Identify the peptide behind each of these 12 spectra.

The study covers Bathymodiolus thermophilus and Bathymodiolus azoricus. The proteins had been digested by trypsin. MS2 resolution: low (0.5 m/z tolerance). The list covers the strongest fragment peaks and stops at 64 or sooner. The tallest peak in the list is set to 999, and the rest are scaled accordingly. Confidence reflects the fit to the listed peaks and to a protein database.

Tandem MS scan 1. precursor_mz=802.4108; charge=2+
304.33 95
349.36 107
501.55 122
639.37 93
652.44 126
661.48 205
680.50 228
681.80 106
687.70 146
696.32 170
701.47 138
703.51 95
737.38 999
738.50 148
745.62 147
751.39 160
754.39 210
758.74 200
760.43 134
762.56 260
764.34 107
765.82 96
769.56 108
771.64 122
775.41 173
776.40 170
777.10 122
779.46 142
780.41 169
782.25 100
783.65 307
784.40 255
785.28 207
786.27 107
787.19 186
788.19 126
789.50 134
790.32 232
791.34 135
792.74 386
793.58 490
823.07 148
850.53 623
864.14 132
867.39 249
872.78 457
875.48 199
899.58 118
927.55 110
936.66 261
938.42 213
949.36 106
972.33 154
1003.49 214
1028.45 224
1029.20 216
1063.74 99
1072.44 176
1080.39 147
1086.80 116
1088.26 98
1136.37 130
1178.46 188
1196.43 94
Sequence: LVNVDNVLGNFDER
Confidence: very high
Fragment annotation:
304.33 95 y2
349.36 107 ?
501.55 122 ?
639.37 93 y11^2
652.44 126 ?
661.48 205 ?
680.50 228 y5
681.80 106 ?
687.70 146 ?
696.32 170 y12^2
701.47 138 ?
703.51 95 ?
737.38 999 y6
738.50 148 y6 13C
745.62 147 ?
751.39 160 ?
754.39 210 b7
758.74 200 ?
760.43 134 ?
762.56 260 ?
764.34 107 ?
765.82 96 ?
769.56 108 ?
771.64 122 ?
775.41 173 ?
776.40 170 ?
777.10 122 ?
779.46 142 ?
780.41 169 ?
782.25 100 ?
783.65 307 ?
784.40 255 ?
785.28 207 ?
786.27 107 ?
787.19 186 ?
788.19 126 ?
789.50 134 ?
790.32 232 ?
791.34 135 ?
792.74 386 ?
793.58 490 p-18^2
823.07 148 ?
850.53 623 y7
864.14 132 ?
867.39 249 b8
872.78 457 ?
875.48 199 ?
899.58 118 ?
927.55 110 ?
936.66 261 ?
938.42 213 ?
949.36 106 y8
972.33 154 ?
1003.49 214 ?
1028.45 224 ?
1029.20 216 ?
1063.74 99 ?
1072.44 176 ?
1080.39 147 ?
1086.80 116 ?
1088.26 98 ?
1136.37 130 ?
1178.46 188 y10
1196.43 94 ?

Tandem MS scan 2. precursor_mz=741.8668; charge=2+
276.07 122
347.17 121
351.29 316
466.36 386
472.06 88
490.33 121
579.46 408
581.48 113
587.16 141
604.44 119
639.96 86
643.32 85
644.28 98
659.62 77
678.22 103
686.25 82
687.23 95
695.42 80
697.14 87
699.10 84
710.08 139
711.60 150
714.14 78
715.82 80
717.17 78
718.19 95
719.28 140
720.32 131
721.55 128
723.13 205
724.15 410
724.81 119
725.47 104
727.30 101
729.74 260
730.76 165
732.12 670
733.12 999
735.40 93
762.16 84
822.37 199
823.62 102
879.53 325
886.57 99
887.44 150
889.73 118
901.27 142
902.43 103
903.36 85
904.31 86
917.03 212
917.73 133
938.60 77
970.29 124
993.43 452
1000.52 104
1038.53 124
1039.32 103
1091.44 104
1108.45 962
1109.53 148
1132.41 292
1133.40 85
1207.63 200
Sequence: FGAVDNGSGVLDFGK
Confidence: very high
Fragment annotation:
276.07 122 b3
347.17 121 a4
351.29 316 y3
466.36 386 y4
472.06 88 ?
490.33 121 b5
579.46 408 y5
581.48 113 ?
587.16 141 b6-17
604.44 119 b6 or y12^2
639.96 86 y13^2
643.32 85 b7-18
644.28 98 b7-17
659.62 77 y14-18^2
678.22 103 y6
686.25 82 ?
687.23 95 ?
695.42 80 ?
697.14 87 ?
699.10 84 ?
710.08 139 ?
711.60 150 ?
714.14 78 ?
715.82 80 ?
717.17 78 ?
718.19 95 ?
719.28 140 ?
720.32 131 ?
721.55 128 ?
723.13 205 ?
724.15 410 ?
724.81 119 ?
725.47 104 ?
727.30 101 ?
729.74 260 ?
730.76 165 ?
732.12 670 ?
733.12 999 p-18^2
735.40 93 y7
762.16 84 ?
822.37 199 y8
823.62 102 ?
879.53 325 y9
886.57 99 b10-18
887.44 150 b10-17
889.73 118 ?
901.27 142 ?
902.43 103 ?
903.36 85 ?
904.31 86 b10
917.03 212 ?
917.73 133 ?
938.60 77 ?
970.29 124 ?
993.43 452 y10
1000.52 104 b11-17
1038.53 124 ?
1039.32 103 ?
1091.44 104 ?
1108.45 962 y11
1109.53 148 y11 13C
1132.41 292 b12
1133.40 85 b12 13C
1207.63 200 y12

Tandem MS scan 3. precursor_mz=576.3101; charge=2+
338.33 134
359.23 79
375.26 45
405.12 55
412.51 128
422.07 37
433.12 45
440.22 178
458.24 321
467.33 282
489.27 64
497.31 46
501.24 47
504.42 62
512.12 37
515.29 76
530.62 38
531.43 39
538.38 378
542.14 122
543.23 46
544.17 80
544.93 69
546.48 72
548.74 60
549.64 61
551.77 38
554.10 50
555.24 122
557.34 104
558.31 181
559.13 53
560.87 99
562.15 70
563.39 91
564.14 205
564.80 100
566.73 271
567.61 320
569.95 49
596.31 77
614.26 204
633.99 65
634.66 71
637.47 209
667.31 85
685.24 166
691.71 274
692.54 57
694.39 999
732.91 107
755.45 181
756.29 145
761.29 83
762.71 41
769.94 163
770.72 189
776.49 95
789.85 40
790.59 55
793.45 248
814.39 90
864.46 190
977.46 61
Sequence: SSIAVGVAEYR
Confidence: very high
Fragment annotation:
338.33 134 y2
359.23 79 b4
375.26 45 ?
405.12 55 ?
412.51 128 ?
422.07 37 ?
433.12 45 ?
440.22 178 b5-18
458.24 321 b5
467.33 282 y3
489.27 64 ?
497.31 46 b6-18
501.24 47 ?
504.42 62 ?
512.12 37 ?
515.29 76 b6
530.62 38 ?
531.43 39 ?
538.38 378 y4
542.14 122 ?
543.23 46 ?
544.17 80 ?
544.93 69 ?
546.48 72 ?
548.74 60 ?
549.64 61 ?
551.77 38 ?
554.10 50 ?
555.24 122 ?
557.34 104 ?
558.31 181 ?
559.13 53 ?
560.87 99 ?
562.15 70 ?
563.39 91 ?
564.14 205 ?
564.80 100 ?
566.73 271 ?
567.61 320 p-18^2
569.95 49 ?
596.31 77 b7-18
614.26 204 b7
633.99 65 ?
634.66 71 ?
637.47 209 y5
667.31 85 b8-18
685.24 166 b8
691.71 274 ?
692.54 57 ?
694.39 999 y6
732.91 107 ?
755.45 181 ?
756.29 145 ?
761.29 83 ?
762.71 41 ?
769.94 163 ?
770.72 189 ?
776.49 95 y7-17
789.85 40 ?
790.59 55 ?
793.45 248 y7
814.39 90 b9
864.46 190 y8
977.46 61 ?

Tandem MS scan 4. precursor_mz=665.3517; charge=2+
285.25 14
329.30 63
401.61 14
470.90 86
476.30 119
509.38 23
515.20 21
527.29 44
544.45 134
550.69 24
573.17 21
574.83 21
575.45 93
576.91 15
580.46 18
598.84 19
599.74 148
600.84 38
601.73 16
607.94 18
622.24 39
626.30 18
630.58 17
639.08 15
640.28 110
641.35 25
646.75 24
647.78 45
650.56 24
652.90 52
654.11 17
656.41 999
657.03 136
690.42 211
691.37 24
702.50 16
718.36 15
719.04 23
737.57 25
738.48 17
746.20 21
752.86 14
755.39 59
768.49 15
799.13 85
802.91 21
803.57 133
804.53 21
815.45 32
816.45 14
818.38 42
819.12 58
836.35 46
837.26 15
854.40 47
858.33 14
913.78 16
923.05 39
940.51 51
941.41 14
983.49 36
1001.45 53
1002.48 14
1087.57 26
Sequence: EIFHIDVFPGR
Confidence: very high
Fragment annotation:
285.25 14 ?
329.30 63 y3
401.61 14 ?
470.90 86 y8^2
476.30 119 y4
509.38 23 b4-18
515.20 21 ?
527.29 44 b4
544.45 134 y9^2
550.69 24 ?
573.17 21 ?
574.83 21 ?
575.45 93 y5
576.91 15 ?
580.46 18 ?
598.84 19 ?
599.74 148 ?
600.84 38 ?
601.73 16 ?
607.94 18 ?
622.24 39 b5-18
626.30 18 ?
630.58 17 ?
639.08 15 ?
640.28 110 b5
641.35 25 b5 13C
646.75 24 ?
647.78 45 ?
650.56 24 ?
652.90 52 ?
654.11 17 ?
656.41 999 p-18^2
657.03 136 ?
690.42 211 y6
691.37 24 y6 13C
702.50 16 ?
718.36 15 ?
719.04 23 ?
737.57 25 ?
738.48 17 ?
746.20 21 ?
752.86 14 ?
755.39 59 b6
768.49 15 ?
799.13 85 ?
802.91 21 ?
803.57 133 y7
804.53 21 y7 13C
815.45 32 ?
816.45 14 ?
818.38 42 ?
819.12 58 ?
836.35 46 b7-18
837.26 15 b7-18 13C
854.40 47 b7
858.33 14 ?
913.78 16 ?
923.05 39 ?
940.51 51 y8
941.41 14 y8 13C
983.49 36 b8-18
1001.45 53 b8
1002.48 14 b8 13C
1087.57 26 y9

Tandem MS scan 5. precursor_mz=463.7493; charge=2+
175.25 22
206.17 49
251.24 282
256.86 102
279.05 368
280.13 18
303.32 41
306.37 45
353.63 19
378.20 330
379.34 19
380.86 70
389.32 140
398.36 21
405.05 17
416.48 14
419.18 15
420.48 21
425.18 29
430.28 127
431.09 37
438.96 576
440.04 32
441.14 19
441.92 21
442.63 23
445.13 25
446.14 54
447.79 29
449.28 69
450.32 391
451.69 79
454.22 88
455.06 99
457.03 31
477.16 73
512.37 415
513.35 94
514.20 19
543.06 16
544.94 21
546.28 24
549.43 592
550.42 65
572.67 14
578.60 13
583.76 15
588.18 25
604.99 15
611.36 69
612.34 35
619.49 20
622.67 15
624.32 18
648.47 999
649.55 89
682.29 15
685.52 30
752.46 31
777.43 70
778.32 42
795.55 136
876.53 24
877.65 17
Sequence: MFVVFQR
Confidence: very high
Fragment annotation:
175.25 22 y1
206.17 49 ?
251.24 282 a2
256.86 102 ?
279.05 368 b2
280.13 18 ?
303.32 41 y2
306.37 45 ?
353.63 19 ?
378.20 330 b3
379.34 19 b3 13C
380.86 70 ?
389.32 140 ?
398.36 21 y6^2
405.05 17 ?
416.48 14 ?
419.18 15 ?
420.48 21 ?
425.18 29 ?
430.28 127 ?
431.09 37 ?
438.96 576 ?
440.04 32 ?
441.14 19 ?
441.92 21 ?
442.63 23 ?
445.13 25 ?
446.14 54 ?
447.79 29 ?
449.28 69 a4
450.32 391 y3
451.69 79 ?
454.22 88 ?
455.06 99 p-18^2
457.03 31 ?
477.16 73 ?
512.37 415 ?
513.35 94 ?
514.20 19 ?
543.06 16 ?
544.94 21 ?
546.28 24 ?
549.43 592 y4
550.42 65 y4 13C
572.67 14 ?
578.60 13 ?
583.76 15 ?
588.18 25 ?
604.99 15 ?
611.36 69 ?
612.34 35 ?
619.49 20 ?
622.67 15 ?
624.32 18 ?
648.47 999 y5
649.55 89 y5 13C
682.29 15 ?
685.52 30 ?
752.46 31 b6
777.43 70 ?
778.32 42 ?
795.55 136 y6
876.53 24 ?
877.65 17 ?

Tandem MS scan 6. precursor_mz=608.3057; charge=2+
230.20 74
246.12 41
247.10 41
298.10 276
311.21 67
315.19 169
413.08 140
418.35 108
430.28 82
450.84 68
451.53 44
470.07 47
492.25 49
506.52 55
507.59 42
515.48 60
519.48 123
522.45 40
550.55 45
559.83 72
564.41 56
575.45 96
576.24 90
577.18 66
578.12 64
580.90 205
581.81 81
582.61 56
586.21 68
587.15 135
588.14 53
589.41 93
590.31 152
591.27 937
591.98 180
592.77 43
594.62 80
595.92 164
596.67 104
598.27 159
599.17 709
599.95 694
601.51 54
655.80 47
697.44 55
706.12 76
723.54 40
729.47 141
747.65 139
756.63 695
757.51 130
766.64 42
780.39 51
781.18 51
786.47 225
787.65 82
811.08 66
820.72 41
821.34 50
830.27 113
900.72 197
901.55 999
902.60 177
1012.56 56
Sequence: WQDGPLTTAAR
Confidence: high
Fragment annotation:
230.20 74 ?
246.12 41 y2
247.10 41 ?
298.10 276 b2-17
311.21 67 ?
315.19 169 b2
413.08 140 b3-17
418.35 108 y4
430.28 82 b3
450.84 68 ?
451.53 44 ?
470.07 47 ?
492.25 49 ?
506.52 55 ?
507.59 42 ?
515.48 60 y10^2
519.48 123 y5
522.45 40 ?
550.55 45 ?
559.83 72 ?
564.41 56 ?
575.45 96 ?
576.24 90 ?
577.18 66 ?
578.12 64 ?
580.90 205 ?
581.81 81 ?
582.61 56 ?
586.21 68 ?
587.15 135 ?
588.14 53 ?
589.41 93 ?
590.31 152 ?
591.27 937 ?
591.98 180 ?
592.77 43 ?
594.62 80 ?
595.92 164 ?
596.67 104 ?
598.27 159 ?
599.17 709 p-18^2
599.95 694 ?
601.51 54 ?
655.80 47 ?
697.44 55 b6
706.12 76 ?
723.54 40 ?
729.47 141 y7
747.65 139 ?
756.63 695 ?
757.51 130 ?
766.64 42 ?
780.39 51 b7-18
781.18 51 ?
786.47 225 y8
787.65 82 y8 13C
811.08 66 ?
820.72 41 ?
821.34 50 ?
830.27 113 ?
900.72 197 ?
901.55 999 y9
902.60 177 y9 13C
1012.56 56 y10-17

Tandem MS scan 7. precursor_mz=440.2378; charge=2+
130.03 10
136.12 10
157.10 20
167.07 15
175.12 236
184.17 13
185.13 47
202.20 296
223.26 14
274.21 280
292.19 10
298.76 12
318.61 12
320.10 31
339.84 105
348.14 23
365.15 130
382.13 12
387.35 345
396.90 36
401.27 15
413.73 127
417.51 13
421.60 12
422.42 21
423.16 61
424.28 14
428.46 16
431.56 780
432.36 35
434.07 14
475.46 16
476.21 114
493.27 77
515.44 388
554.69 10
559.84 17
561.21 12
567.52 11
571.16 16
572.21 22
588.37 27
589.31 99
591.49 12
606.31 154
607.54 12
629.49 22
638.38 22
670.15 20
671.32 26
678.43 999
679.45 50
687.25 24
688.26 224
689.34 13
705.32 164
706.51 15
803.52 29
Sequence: SNYQIVR
Confidence: very high
Fragment annotation:
130.03 10 ?
136.12 10 ?
157.10 20 y1-18
167.07 15 ?
175.12 236 y1
184.17 13 ?
185.13 47 b2-17
202.20 296 b2
223.26 14 ?
274.21 280 y2
292.19 10 ?
298.76 12 ?
318.61 12 ?
320.10 31 ?
339.84 105 y5^2
348.14 23 b3-17
365.15 130 b3
382.13 12 ?
387.35 345 y3
396.90 36 y6^2
401.27 15 ?
413.73 127 ?
417.51 13 ?
421.60 12 ?
422.42 21 ?
423.16 61 ?
424.28 14 ?
428.46 16 ?
431.56 780 p-18^2
432.36 35 ?
434.07 14 ?
475.46 16 ?
476.21 114 b4-17
493.27 77 b4
515.44 388 y4
554.69 10 ?
559.84 17 ?
561.21 12 ?
567.52 11 ?
571.16 16 ?
572.21 22 ?
588.37 27 b5-18
589.31 99 b5-17
591.49 12 ?
606.31 154 b5
607.54 12 ?
629.49 22 ?
638.38 22 ?
670.15 20 ?
671.32 26 ?
678.43 999 y5
679.45 50 y5 13C
687.25 24 b6-18
688.26 224 b6-17
689.34 13 b6-17 13C
705.32 164 b6
706.51 15 b6 13C
803.52 29 ?

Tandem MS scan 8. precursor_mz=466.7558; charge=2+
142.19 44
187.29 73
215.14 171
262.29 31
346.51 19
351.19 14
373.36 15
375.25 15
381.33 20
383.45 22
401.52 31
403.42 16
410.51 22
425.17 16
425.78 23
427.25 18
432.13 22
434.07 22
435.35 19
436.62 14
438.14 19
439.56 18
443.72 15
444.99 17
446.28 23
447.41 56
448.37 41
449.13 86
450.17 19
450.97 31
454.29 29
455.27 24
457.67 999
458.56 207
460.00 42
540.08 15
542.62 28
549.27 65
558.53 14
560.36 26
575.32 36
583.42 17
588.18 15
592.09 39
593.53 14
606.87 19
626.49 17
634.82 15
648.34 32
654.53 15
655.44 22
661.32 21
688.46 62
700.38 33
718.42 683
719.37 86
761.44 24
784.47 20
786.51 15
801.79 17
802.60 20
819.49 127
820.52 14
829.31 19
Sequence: ITGTNAIDK
Confidence: very high
Fragment annotation:
142.19 44 ?
187.29 73 a2
215.14 171 b2
262.29 31 y2
346.51 19 ?
351.19 14 ?
373.36 15 ?
375.25 15 ?
381.33 20 ?
383.45 22 ?
401.52 31 ?
403.42 16 ?
410.51 22 ?
425.17 16 ?
425.78 23 ?
427.25 18 ?
432.13 22 ?
434.07 22 ?
435.35 19 ?
436.62 14 ?
438.14 19 ?
439.56 18 ?
443.72 15 ?
444.99 17 ?
446.28 23 y4
447.41 56 ?
448.37 41 ?
449.13 86 ?
450.17 19 ?
450.97 31 ?
454.29 29 ?
455.27 24 ?
457.67 999 p-18^2
458.56 207 ?
460.00 42 ?
540.08 15 ?
542.62 28 ?
549.27 65 ?
558.53 14 ?
560.36 26 y5
575.32 36 ?
583.42 17 ?
588.18 15 ?
592.09 39 ?
593.53 14 ?
606.87 19 ?
626.49 17 ?
634.82 15 ?
648.34 32 ?
654.53 15 ?
655.44 22 ?
661.32 21 y6
688.46 62 ?
700.38 33 y7-18
718.42 683 y7
719.37 86 y7 13C
761.44 24 ?
784.47 20 ?
786.51 15 ?
801.79 17 ?
802.60 20 ?
819.49 127 y8
820.52 14 y8 13C
829.31 19 ?

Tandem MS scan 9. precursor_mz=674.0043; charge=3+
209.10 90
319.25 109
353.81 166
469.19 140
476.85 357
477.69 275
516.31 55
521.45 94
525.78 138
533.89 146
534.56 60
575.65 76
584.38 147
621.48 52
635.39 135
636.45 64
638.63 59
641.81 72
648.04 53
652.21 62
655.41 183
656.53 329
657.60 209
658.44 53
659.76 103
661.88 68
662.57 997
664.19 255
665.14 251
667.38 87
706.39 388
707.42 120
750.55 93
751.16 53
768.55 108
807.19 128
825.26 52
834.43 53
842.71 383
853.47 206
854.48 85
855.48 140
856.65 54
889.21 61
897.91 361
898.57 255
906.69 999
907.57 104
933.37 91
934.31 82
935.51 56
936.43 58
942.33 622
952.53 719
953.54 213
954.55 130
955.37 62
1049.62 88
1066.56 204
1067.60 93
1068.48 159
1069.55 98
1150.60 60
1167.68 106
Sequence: HAQALNAFTNPSTNSYKR
Confidence: very high
Fragment annotation:
209.10 90 b2
319.25 109 b3-18
353.81 166 b7^2
469.19 140 ?
476.85 357 y8^2
477.69 275 ?
516.31 55 ?
521.45 94 b5
525.78 138 ?
533.89 146 y9^2
534.56 60 ?
575.65 76 ?
584.38 147 y10^2
621.48 52 ?
635.39 135 b6
636.45 64 b6 13C
638.63 59 ?
641.81 72 ?
648.04 53 ?
652.21 62 ?
655.41 183 ?
656.53 329 ?
657.60 209 ?
658.44 53 ?
659.76 103 ?
661.88 68 ?
662.57 997 ?
664.19 255 ?
665.14 251 ?
667.38 87 y5
706.39 388 b7
707.42 120 b7 13C
750.55 93 y13^2
751.16 53 ?
768.55 108 y6
807.19 128 y14^2
825.26 52 ?
834.43 53 ?
842.71 383 y15^2
853.47 206 b8
854.48 85 b8 13C
855.48 140 y7
856.65 54 y7 13C
889.21 61 ?
897.91 361 ?
898.57 255 ?
906.69 999 y16^2
907.57 104 ?
933.37 91 ?
934.31 82 ?
935.51 56 ?
936.43 58 b9-18
942.33 622 y17^2
952.53 719 y8
953.54 213 y8 13C
954.55 130 ?
955.37 62 ?
1049.62 88 ?
1066.56 204 y9
1067.60 93 y9 13C
1068.48 159 b10
1069.55 98 b10 13C
1150.60 60 y10-17
1167.68 106 y10

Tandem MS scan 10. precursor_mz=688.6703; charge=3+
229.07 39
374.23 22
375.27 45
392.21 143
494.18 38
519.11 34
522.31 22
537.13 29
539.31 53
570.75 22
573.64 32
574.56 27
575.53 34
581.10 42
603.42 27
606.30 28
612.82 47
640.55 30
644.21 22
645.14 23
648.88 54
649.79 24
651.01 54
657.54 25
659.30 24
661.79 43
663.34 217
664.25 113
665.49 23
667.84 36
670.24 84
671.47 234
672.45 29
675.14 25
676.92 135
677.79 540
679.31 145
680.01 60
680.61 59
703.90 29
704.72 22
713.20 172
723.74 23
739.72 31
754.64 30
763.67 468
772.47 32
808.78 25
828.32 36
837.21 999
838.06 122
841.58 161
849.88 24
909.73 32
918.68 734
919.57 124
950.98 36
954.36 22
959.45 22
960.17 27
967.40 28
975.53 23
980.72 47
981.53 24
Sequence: NNYFTVTFHGDQIGSHVK
Confidence: very high
Fragment annotation:
229.07 39 b2
374.23 22 ?
375.27 45 ?
392.21 143 b3
494.18 38 ?
519.11 34 ?
522.31 22 ?
537.13 29 ?
539.31 53 ?
570.75 22 ?
573.64 32 ?
574.56 27 ?
575.53 34 ?
581.10 42 ?
603.42 27 ?
606.30 28 ?
612.82 47 ?
640.55 30 ?
644.21 22 ?
645.14 23 ?
648.88 54 b11^2
649.79 24 ?
651.01 54 ?
657.54 25 ?
659.30 24 ?
661.79 43 ?
663.34 217 y12^2
664.25 113 ?
665.49 23 ?
667.84 36 ?
670.24 84 ?
671.47 234 ?
672.45 29 ?
675.14 25 ?
676.92 135 ?
677.79 540 ?
679.31 145 ?
680.01 60 ?
680.61 59 ?
703.90 29 ?
704.72 22 ?
713.20 172 y13^2 or b12^2
723.74 23 ?
739.72 31 ?
754.64 30 ?
763.67 468 y14^2
772.47 32 ?
808.78 25 ?
828.32 36 ?
837.21 999 y15^2
838.06 122 ?
841.58 161 b15^2
849.88 24 ?
909.73 32 ?
918.68 734 y16^2
919.57 124 ?
950.98 36 ?
954.36 22 ?
959.45 22 ?
960.17 27 ?
967.40 28 ?
975.53 23 y17^2
980.72 47 ?
981.53 24 ?

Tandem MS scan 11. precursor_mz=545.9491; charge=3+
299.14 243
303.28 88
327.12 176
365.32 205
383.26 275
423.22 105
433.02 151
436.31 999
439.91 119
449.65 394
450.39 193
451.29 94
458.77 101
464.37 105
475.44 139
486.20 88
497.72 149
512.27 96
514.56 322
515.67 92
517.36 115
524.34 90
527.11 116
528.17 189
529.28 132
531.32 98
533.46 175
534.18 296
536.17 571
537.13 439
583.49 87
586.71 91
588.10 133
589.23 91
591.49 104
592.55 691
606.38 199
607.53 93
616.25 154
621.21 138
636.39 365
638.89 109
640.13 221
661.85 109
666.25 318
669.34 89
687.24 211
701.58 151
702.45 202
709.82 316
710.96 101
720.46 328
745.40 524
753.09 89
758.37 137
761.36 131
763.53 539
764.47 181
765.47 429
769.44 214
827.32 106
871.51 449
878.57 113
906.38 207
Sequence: ITEDEVASAQQVFAK
Confidence: high
Fragment annotation:
299.14 243 ?
303.28 88 ?
327.12 176 ?
365.32 205 y3
383.26 275 ?
423.22 105 b8^2
433.02 151 ?
436.31 999 ?
439.91 119 y8^2
449.65 394 ?
450.39 193 ?
451.29 94 ?
458.77 101 b9^2
464.37 105 y4
475.44 139 y9^2
486.20 88 ?
497.72 149 ?
512.27 96 ?
514.56 322 ?
515.67 92 ?
517.36 115 ?
524.34 90 ?
527.11 116 ?
528.17 189 ?
529.28 132 ?
531.32 98 ?
533.46 175 ?
534.18 296 ?
536.17 571 ?
537.13 439 ?
583.49 87 ?
586.71 91 ?
588.10 133 ?
589.23 91 ?
591.49 104 ?
592.55 691 y5
606.38 199 ?
607.53 93 ?
616.25 154 ?
621.21 138 ?
636.39 365 b12^2
638.89 109 ?
640.13 221 ?
661.85 109 ?
666.25 318 ?
669.34 89 b6-18
687.24 211 b6
701.58 151 ?
702.45 202 y6-18 or y13-18^2
709.82 316 b13^2
710.96 101 ?
720.46 328 y6
745.40 524 b14^2
753.09 89 ?
758.37 137 b7
761.36 131 ?
763.53 539 ?
764.47 181 ?
765.47 429 ?
769.44 214 ?
827.32 106 ?
871.51 449 ?
878.57 113 y8
906.38 207 ?

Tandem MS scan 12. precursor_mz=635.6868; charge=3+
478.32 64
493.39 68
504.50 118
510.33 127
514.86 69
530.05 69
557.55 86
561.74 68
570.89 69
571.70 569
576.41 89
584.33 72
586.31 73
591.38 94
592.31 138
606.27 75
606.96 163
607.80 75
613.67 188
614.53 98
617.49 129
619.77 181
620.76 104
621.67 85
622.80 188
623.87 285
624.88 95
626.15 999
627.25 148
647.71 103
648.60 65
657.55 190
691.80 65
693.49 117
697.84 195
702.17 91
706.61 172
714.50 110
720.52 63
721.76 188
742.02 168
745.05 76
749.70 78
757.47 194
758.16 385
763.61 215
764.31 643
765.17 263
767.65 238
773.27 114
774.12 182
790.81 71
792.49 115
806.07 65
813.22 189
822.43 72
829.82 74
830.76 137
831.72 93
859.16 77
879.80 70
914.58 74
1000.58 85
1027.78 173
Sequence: TSALDVGDKIIVTVTMNK
Confidence: high
Fragment annotation:
478.32 64 ?
493.39 68 y4
504.50 118 ?
510.33 127 ?
514.86 69 ?
530.05 69 ?
557.55 86 b11^2
561.74 68 ?
570.89 69 ?
571.70 569 ?
576.41 89 ?
584.33 72 ?
586.31 73 ?
591.38 94 ?
592.31 138 y5
606.27 75 ?
606.96 163 b12^2
607.80 75 ?
613.67 188 ?
614.53 98 ?
617.49 129 ?
619.77 181 ?
620.76 104 ?
621.67 85 ?
622.80 188 ?
623.87 285 ?
624.88 95 ?
626.15 999 ?
627.25 148 ?
647.71 103 ?
648.60 65 ?
657.55 190 b13^2
691.80 65 ?
693.49 117 y6
697.84 195 ?
702.17 91 ?
706.61 172 ?
714.50 110 ?
720.52 63 ?
721.76 188 ?
742.02 168 ?
745.05 76 ?
749.70 78 ?
757.47 194 b15^2
758.16 385 ?
763.61 215 ?
764.31 643 ?
765.17 263 ?
767.65 238 ?
773.27 114 ?
774.12 182 ?
790.81 71 ?
792.49 115 y7
806.07 65 ?
813.22 189 ?
822.43 72 ?
829.82 74 ?
830.76 137 ?
831.72 93 ?
859.16 77 y16^2
879.80 70 ?
914.58 74 ?
1000.58 85 b10
1027.78 173 ?